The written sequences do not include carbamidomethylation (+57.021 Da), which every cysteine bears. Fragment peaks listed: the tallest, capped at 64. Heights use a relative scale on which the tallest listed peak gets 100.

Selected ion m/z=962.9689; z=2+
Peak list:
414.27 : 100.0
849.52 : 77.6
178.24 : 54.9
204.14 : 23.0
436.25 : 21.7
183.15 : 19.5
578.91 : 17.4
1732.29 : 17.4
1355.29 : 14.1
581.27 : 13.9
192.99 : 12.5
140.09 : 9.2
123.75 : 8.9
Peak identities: {"204.14": "y2+", "414.27": "y4+", "849.52": "y8+", "436.25": "int(PPLQ)"}
Potential peptides:
* DTGPIDSQDM(ox)PPLQPLGK 60%

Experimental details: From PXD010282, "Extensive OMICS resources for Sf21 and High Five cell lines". Organisms in this study: Spodoptera frugiperda and Trichoplusia ni. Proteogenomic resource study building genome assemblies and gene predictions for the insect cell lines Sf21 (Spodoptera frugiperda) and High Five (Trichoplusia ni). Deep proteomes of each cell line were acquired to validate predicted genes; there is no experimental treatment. Digested with trypsin. Processing: isotope clusters collapsed and converted to charge 1; other peaks left as measured.